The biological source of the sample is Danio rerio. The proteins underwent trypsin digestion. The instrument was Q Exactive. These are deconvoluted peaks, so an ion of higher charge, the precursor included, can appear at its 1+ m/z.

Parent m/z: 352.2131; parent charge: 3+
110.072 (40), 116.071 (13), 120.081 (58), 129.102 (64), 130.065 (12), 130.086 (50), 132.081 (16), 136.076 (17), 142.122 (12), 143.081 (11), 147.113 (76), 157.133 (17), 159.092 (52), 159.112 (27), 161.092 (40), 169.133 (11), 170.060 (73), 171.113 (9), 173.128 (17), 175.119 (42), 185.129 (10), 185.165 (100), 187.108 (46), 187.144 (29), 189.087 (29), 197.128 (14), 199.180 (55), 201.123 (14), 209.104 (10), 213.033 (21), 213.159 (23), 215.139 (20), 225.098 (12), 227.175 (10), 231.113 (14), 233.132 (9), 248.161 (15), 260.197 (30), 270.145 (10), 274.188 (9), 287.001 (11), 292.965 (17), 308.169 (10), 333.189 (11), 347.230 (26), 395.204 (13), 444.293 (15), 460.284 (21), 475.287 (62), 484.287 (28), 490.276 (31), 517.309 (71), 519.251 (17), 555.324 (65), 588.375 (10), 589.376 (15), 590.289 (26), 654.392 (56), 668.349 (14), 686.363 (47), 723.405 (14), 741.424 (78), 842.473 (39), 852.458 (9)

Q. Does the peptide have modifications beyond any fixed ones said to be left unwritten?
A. None.

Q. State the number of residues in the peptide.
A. 10 amino acid residues.

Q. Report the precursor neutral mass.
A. 1053.617 Da, which is the difference m/z − 1.00728 multiplied by 3.

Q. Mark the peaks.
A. 147.113 [y1] | 260.197 [y2] | 347.230 [y3] | 484.287 [y4] | 555.324 [y5] | 654.392 [y6] | 741.424 [y7] | 842.473 [y8] | 213.159 [b2] | 129.102 [y1-H2O] | 130.086 [y1-NH3] | 185.165 [a2] | 308.169 [int VAH] | 395.204 [int SVAH] | 110.072 [immonium H]

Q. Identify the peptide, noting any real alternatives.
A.
1. VLTSVAHSLK (0.99)

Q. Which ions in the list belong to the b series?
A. b2.

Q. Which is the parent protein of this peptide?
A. Ectonucleoside triphosphate diphosphohydrolase 1 (entpd1, E7FG27), residues 148 to 157.